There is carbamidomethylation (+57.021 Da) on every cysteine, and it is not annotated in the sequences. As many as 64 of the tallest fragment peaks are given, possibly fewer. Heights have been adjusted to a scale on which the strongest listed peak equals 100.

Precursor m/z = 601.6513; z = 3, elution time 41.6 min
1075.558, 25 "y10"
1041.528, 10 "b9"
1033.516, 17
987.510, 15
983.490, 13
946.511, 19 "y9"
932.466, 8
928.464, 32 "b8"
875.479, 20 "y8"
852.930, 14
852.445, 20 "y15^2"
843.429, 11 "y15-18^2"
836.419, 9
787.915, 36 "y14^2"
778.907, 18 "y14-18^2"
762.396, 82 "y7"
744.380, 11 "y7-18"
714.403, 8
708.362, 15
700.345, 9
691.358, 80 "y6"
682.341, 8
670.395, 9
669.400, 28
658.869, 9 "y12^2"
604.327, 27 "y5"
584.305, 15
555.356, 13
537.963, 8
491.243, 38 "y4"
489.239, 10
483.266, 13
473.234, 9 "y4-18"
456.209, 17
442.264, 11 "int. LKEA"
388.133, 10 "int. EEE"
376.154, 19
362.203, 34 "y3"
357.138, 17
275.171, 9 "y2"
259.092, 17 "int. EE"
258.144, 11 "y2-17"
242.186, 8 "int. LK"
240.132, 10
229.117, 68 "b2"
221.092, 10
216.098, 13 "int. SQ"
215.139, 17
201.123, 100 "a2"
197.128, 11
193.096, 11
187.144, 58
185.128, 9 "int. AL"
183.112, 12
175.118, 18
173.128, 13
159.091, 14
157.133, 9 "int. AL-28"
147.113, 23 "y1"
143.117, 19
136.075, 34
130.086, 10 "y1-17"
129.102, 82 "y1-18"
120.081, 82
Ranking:
* VEEELKEALASLESQK (confidence 99%)
Mods: none; Theoretical neutral mass: 1801.9309 Da; Precursor error: +0.6 ppm; Intensity explained: 60%; Bonds covered: 13 of 15; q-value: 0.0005; Observed mass: 1801.932 Da; Order taken from the database: L5-K6

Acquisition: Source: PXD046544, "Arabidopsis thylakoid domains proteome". The origin of the sample is Arabidopsis thaliana. The sample: strain: Col-0; genotype: wild type; material: thylakoid grana fraction. Peptides were generated by digestion with trypsin. MS instrument: Q Exactive | fragmentation: HCD.